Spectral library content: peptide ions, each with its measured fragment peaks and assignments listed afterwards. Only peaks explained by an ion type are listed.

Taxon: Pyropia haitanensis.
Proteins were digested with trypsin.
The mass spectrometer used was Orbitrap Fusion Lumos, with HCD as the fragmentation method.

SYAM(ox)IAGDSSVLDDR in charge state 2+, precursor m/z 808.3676
136.074	4	imm Y
175.118	20	y1
219.078	18	int AM(ox)
223.107	27	a2
233.131	7	int M(ox)I-CO
251.102	13	b2
261.126	3	int M(ox)I
290.145	32	y2
322.140	36	b3
332.164	9	int AM(ox)I
405.173	8	y3
451.162	4	b4-H2O
469.176	26	b4
518.261	13	y4
589.295	5	b6-CH4SO
704.361	7	y6
791.391	34	y7
906.416	11	y8
963.440	71	y9
1034.478	100	y10
1147.560	42	y11
1230.597	6	y12-CH4SO
1365.632	4	y13
Match probability: 99%

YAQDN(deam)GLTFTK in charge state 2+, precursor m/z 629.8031
130.086	12	y1-NH3
136.076	100	imm Y
147.113	13	y1
200.103	10	int AQ
207.113	74	a2
235.112	28	b2
248.160	20	y2
395.227	28	y3
496.279	42	y4
503.743	34	y9-H2O^2
666.382	33	y6
781.414	56	y7
896.438	71	y8
1006.496	16	y9-H2O
1007.474	58	y9-NH3
1024.492	35	y9
1095.542	30	y10
Match probability: 99%

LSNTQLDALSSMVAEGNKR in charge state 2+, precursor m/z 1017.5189
175.118	13	y1
198.087	3	int NT-H2O
201.087	3	int AE
201.123	10	b2
202.084	4	int SN
216.098	5	int NT
229.118	5	int LD
230.114	6	int TQ
242.151	3	int QL
258.107	7	int AEG
300.154	4	int LDA
303.132	4	int SNT
315.162	6	b3
344.155	6	int NTQ
357.175	9	int QLD
398.209	8	b4-H2O
416.210	10	b4
431.193	5	int MVAE
457.253	6	y4-NH3
474.279	21	y4
526.260	9	b5-H2O
527.249	10	b5-NH3
544.273	13	b5
603.315	7	y5
640.336	5	b6-NH3
657.348	8	b6
674.358	23	y6
773.426	16	y7
826.394	8	b8-NH3
843.421	6	b8
904.471	24	y8
974.490	4	y9-NH3
991.504	36	y9
1060.515	4	y10-H2O
1061.511	9	y10-NH3
1078.533	94	y10
1191.615	51	y11
1262.655	56	y12
1359.680	8	y13-H2O
1360.655	8	b13
1377.681	100	y13
1490.770	64	y14
1618.816	18	y15
1719.886	6	y16
Match probability: 99%

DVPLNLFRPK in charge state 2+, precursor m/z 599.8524
120.080	24	imm F
129.101	3	y1-H2O
183.148	35	int PL-CO
187.106	45	a2
197.129	3	int VP
211.143	21	int PL
215.100	7	b2
244.168	6	y2
312.156	6	b3
325.186	16	int PLN
400.266	5	y3
444.276	5	y7^2
484.285	8	y8-NH3^2
492.803	100	y8^2
547.333	25	y4
660.416	15	y5
774.460	83	y6
887.546	33	y7
984.593	62	y8
Match probability: 99%

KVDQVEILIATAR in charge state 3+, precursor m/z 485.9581
175.118	28	y1
246.157	30	y2
347.207	24	y3
418.242	90	y4
531.328	100	y5
644.411	45	y6
699.371	51	b6
812.466	54	b7
925.523	24	b8
Match probability: 99%

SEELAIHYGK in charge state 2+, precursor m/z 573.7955
110.072	20	imm H
136.075	100	imm Y
147.114	28	y1
189.087	85	a2
217.082	93	b2
346.123	85	b3
367.199	32	y3
504.263	43	y4
688.374	45	y6
801.471	62	y7
930.497	69	y8
Match probability: 99%